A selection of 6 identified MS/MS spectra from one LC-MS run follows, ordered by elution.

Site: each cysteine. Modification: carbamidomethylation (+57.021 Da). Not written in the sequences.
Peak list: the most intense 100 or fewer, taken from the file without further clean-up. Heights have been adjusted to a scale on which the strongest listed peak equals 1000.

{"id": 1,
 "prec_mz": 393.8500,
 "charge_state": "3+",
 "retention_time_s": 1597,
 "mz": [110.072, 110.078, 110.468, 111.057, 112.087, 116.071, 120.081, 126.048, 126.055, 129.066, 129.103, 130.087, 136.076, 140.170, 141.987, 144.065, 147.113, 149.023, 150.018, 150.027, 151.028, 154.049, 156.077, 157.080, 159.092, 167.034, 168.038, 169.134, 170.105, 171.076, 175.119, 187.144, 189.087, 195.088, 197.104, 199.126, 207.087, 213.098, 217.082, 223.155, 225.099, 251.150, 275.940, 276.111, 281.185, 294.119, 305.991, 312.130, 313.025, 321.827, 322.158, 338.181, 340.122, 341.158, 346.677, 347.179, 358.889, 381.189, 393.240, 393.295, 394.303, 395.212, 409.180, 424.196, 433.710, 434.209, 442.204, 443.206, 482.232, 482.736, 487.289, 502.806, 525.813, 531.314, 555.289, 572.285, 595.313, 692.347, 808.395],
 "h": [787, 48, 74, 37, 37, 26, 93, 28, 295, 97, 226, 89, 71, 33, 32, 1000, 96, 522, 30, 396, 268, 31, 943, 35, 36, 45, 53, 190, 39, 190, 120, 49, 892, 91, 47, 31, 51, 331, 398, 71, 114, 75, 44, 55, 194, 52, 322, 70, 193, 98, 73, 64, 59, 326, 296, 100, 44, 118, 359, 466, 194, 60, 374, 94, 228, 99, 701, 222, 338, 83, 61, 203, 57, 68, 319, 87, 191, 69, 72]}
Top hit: DTPSSHITGAGH
Reliability: high
Formula: C48H74N16O19
Monoisotopic mass: 1178.5316 Da
Organism: Homo sapiens
Neutral mass: 1178.528 Da
Matched peaks: 110.072 is imm(H), 129.066 is GA internal, 156.077 is y1, 157.080 is y1 iso1, 189.087 is a2, 195.088 is y2-H2O, 197.104 is SH-CO internal, 207.087 is SH-H2O internal, 213.098 is y2, 217.082 is b2, 223.155 is HI-CO internal, 225.099 is SH internal, 251.150 is HI internal, 294.119 is SSH-H2O internal, 312.130 is SSH internal, 321.827 is y10(3+), 322.158 is y10(3+) iso1, 338.181 is SHI internal, 341.158 is y4, 346.677 is y7(2+), 347.179 is y7(2+) iso1, 381.189 is y8-H2O(2+), 409.180 is PSSH internal, 424.196 is y5-H2O, 433.710 is y9(2+), 434.209 is y9(2+) iso1, 442.204 is y5, 443.206 is y5 iso1, 482.232 is y10(2+), 482.736 is y10(2+) iso1, 555.289 is y6, 692.347 is y7

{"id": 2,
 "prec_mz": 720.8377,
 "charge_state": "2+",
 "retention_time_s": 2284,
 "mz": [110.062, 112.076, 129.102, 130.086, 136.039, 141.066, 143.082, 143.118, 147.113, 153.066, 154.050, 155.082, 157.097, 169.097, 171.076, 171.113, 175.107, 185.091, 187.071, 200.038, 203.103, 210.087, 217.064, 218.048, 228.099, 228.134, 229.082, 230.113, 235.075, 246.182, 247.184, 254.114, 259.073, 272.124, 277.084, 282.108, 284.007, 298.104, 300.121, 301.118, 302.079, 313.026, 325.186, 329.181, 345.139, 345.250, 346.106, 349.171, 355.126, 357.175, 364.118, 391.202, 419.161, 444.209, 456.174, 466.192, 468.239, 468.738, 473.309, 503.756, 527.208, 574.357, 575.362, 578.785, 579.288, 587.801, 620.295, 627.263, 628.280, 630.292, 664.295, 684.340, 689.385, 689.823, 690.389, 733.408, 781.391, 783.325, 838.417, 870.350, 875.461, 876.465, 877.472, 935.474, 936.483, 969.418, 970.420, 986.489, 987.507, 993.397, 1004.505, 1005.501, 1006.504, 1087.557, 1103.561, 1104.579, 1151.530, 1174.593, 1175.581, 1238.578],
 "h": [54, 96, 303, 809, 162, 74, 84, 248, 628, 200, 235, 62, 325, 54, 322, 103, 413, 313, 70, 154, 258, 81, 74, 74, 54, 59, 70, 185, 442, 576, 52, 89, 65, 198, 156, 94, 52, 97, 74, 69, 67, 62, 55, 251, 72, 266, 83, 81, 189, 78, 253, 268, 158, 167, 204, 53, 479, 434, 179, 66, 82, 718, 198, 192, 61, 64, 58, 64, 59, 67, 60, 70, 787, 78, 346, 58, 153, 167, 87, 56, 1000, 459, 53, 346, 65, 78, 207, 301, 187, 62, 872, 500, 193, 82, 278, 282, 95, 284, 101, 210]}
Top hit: TTSM(ox)EWDTQVVK
Reliability: high
Formula: C61H97N15O23S
Monoisotopic mass: 1439.6602 Da
Organism: Homo sapiens
Neutral mass: 1439.661 Da
Matched peaks: 129.102 is y1-H2O, 130.086 is y1-NH3, 147.113 is y1, 175.107 is a2, 185.091 is b2-H2O, 203.103 is b2, 217.064 is SM(ox)-H2O internal, 228.134 is QV internal, 230.113 is TQ internal, 235.075 is SM(ox) internal, 246.182 is y2, 247.184 is y2 iso1, 259.073 is M(ox)E-H2O internal, 272.124 is b3-H2O, 277.084 is M(ox)E internal, 329.181 is TQV internal, 345.139 is DTQ internal, 345.250 is y3, 346.106 is SM(ox)E-H2O internal, 364.118 is SM(ox)E internal, 419.161 is b4-H2O, 444.209 is DTQV internal, 473.309 is y4, 574.357 is y5, 575.362 is y5 iso1, 689.385 is y6, 690.389 is y6 iso1, 875.461 is y7, 876.465 is y7 iso1, 877.472 is y7 iso2, 986.489 is y8-H2O, 1004.505 is y8, 1005.501 is y8 iso1, 1006.504 is y8 iso2, 1151.530 is y9, 1238.578 is y10

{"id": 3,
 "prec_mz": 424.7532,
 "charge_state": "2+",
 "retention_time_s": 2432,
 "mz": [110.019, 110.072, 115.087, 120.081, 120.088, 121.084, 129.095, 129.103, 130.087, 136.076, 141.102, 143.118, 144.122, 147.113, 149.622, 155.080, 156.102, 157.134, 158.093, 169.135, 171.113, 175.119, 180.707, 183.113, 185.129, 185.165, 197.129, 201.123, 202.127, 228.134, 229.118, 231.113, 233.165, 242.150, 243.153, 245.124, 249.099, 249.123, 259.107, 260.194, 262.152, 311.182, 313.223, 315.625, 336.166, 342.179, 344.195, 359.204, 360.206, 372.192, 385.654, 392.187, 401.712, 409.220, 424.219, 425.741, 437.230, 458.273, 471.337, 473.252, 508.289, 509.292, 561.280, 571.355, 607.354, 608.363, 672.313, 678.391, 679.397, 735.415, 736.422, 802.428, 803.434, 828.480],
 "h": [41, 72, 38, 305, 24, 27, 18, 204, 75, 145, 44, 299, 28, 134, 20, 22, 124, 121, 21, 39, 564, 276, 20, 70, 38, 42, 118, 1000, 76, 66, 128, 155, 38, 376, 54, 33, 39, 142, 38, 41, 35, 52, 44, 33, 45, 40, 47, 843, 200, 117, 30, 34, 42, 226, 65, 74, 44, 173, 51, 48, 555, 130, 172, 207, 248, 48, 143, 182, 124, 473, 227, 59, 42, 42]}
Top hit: LGAVVFSR
Reliability: high
Formula: C39H65N11O10
Monoisotopic mass: 847.4916 Da
Organism: Homo sapiens
Neutral mass: 847.492 Da
Matched peaks: 120.081 is imm(F), 121.084 is imm(F) iso1, 143.118 is a2, 144.122 is a2 iso1, 158.093 is y1-NH3, 171.113 is b2, 175.119 is y1, 228.134 is GAV internal, 242.150 is b3, 243.153 is b3 iso1, 245.124 is y2-NH3, 262.152 is y2, 359.204 is y7-H2O(2+), 409.220 is y3, 508.289 is y4, 509.292 is y4 iso1, 607.354 is y5, 678.391 is y6, 679.397 is y6 iso1, 735.415 is y7, 736.422 is y7 iso1

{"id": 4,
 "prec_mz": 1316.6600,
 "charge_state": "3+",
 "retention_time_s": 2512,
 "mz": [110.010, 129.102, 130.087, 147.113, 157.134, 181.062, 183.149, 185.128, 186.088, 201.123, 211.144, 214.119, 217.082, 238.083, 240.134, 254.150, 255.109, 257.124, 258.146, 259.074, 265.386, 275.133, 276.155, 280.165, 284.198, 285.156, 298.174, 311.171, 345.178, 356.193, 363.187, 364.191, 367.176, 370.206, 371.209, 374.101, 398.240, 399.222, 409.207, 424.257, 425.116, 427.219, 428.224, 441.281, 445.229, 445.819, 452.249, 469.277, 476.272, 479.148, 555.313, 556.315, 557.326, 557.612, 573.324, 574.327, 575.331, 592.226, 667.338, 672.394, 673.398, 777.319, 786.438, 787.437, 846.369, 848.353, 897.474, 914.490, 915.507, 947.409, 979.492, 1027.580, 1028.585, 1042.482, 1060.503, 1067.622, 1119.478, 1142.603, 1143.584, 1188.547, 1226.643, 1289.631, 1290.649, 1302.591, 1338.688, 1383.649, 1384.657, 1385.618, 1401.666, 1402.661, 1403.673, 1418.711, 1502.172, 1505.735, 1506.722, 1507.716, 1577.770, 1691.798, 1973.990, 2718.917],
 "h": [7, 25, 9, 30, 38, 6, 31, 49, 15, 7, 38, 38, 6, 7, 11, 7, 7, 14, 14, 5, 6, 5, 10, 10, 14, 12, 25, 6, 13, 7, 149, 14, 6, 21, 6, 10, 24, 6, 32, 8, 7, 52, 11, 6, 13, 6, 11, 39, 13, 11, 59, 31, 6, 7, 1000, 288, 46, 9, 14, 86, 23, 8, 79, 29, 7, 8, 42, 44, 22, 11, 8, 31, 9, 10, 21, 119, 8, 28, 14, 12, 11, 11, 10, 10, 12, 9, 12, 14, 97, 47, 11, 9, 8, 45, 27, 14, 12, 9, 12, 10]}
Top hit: FCLSSDKMVCYLLKTKAIVNASEM(ox)DIQNVPLSEK
Reliability: fairly high
Formula: C171H283N43O55S4
Monoisotopic mass: 3946.9553 Da
Organism: Homo sapiens
Neutral mass: 3946.958 Da
Matched peaks: 129.102 is y1-H2O, 130.087 is y1-NH3, 147.113 is y1, 157.134 is AI-CO internal, 183.149 is PL-CO internal, 185.128 is AI internal, 186.088 is NA internal, 201.123 is LS internal, 211.144 is PL internal, 214.119 is VN internal, 217.082 is SE internal, 258.146 is y2-H2O, 276.155 is y2, 280.165 is PLS-H2O internal, 284.198 is AIV internal, 285.156 is VNA internal, 298.174 is PLS internal, 311.171 is NVP internal, 345.178 is y3-H2O, 356.193 is IQN internal, 363.187 is y3, 364.191 is y3 iso1, 398.240 is AIVN internal, 424.257 is NVPL internal, 427.219 is PLSE internal, 428.224 is PLSE internal iso1, 476.272 is y4, 479.148 is SEM(ox)D internal, 555.313 is y5-H2O, 556.315 is y5-H2O iso1, 573.324 is y5, 574.327 is y5 iso1, 575.331 is y5 iso2, 672.394 is y6, 673.398 is y6 iso1, 786.438 is y7, 787.437 is y7 iso1, 897.474 is y8-NH3, 914.490 is y8, 979.492 is b16-NH3(2+), 1027.580 is y9, 1028.585 is y9 iso1, 1142.603 is y10, 1289.631 is y11, 1401.666 is y12-NH3, 1402.661 is y12-NH3 iso1, 1403.673 is y12-NH3 iso2, 1973.990 is y18

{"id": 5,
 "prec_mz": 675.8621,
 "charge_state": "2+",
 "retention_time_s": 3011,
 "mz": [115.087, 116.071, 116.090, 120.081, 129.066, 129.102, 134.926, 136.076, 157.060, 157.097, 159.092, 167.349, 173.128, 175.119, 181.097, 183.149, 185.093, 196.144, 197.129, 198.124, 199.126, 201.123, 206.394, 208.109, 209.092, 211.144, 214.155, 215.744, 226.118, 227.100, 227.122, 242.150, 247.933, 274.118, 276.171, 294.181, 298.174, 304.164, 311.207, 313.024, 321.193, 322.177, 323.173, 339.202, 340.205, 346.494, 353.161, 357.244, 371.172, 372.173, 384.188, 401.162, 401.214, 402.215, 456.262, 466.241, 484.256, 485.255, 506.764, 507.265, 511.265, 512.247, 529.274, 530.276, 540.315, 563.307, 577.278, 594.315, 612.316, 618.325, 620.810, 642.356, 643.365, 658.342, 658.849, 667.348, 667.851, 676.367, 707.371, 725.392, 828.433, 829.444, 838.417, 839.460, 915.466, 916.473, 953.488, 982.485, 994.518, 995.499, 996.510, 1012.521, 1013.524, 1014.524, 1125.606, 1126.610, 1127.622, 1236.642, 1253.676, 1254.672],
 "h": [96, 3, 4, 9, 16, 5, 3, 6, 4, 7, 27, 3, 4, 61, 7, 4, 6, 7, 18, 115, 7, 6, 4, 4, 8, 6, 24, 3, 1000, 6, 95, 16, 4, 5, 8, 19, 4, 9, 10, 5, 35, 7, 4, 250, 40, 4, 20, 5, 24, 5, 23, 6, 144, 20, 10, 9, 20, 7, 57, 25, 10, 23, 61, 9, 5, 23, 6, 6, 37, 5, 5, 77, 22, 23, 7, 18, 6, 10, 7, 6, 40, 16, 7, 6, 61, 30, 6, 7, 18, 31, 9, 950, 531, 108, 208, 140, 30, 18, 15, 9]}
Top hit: PQLPSWLQPER
Reliability: high
Formula: C62H95N17O17
Monoisotopic mass: 1349.7092 Da
Organism: Homo sapiens
Neutral mass: 1349.710 Da
Matched peaks: 157.097 is PS-CO internal, 159.092 is imm(W), 175.119 is y1, 183.149 is LP-CO internal, 185.093 is PS internal, 198.124 is a2, 199.126 is a2 iso1, 208.109 is b2-H2O, 209.092 is b2-NH3, 211.144 is LP internal, 214.155 is QL-CO internal, 226.118 is b2, 227.122 is b2 iso1, 242.150 is QL internal, 274.118 is SW internal, 298.174 is LPS internal, 304.164 is y2, 311.207 is a3, 321.193 is b3-H2O, 322.177 is b3-NH3, 339.202 is b3, 340.205 is b3 iso1, 353.161 is PSW-H2O internal, 371.172 is PSW internal, 372.173 is PSW internal iso1, 384.188 is y3-NH3, 401.214 is y3, 402.215 is y3 iso1, 484.256 is LPSW internal, 485.255 is LPSW internal iso1, 506.764 is y8(2+), 507.265 is y8(2+) iso1, 511.265 is y4-H2O, 512.247 is y4-NH3, 529.274 is y4, 530.276 is y4 iso1, 563.307 is y9(2+), 612.316 is PSWLQ internal, 618.325 is y10-H2O(2+), 642.356 is y5, 643.365 is y5 iso1, 667.348 is precursor-NH3(2+), 667.851 is precursor-NH3(2+) iso1, 828.433 is y6, 915.466 is y7, 916.473 is y7 iso1, 994.518 is y8-H2O, 995.499 is y8-NH3, 996.510 is y8-NH3 iso1, 1012.521 is y8, 1013.524 is y8 iso1, 1014.524 is y8 iso2, 1125.606 is y9, 1126.610 is y9 iso1, 1127.622 is y9 iso2, 1236.642 is y10-NH3

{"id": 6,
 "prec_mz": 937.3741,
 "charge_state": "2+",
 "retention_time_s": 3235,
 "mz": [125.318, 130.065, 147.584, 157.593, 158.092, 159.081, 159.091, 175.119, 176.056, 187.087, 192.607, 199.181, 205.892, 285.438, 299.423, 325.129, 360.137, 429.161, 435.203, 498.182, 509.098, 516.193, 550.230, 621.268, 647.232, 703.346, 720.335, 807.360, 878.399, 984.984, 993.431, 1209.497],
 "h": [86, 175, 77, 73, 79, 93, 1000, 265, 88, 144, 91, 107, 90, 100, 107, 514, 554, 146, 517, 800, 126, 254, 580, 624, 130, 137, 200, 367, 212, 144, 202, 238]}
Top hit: (ac)-MWSSMSEDASVADMER
Reliability: high
Formula: C75H116N20O30S3
Monoisotopic mass: 1872.7328 Da
Organism: Homo sapiens
Neutral mass: 1872.734 Da
Matched peaks: 158.092 is y1-NH3, 159.091 is imm(W), 175.119 is y1, 360.137 is b2, 429.161 is b3-H2O, 435.203 is y3, 516.193 is b4-H2O, 550.230 is y4, 621.268 is y5, 647.232 is b5-H2O, 720.335 is y6, 807.360 is y7, 878.399 is y8, 993.431 is y9, 1209.497 is y11

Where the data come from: Sample origin: Homo sapiens. The fragments were produced by HCD.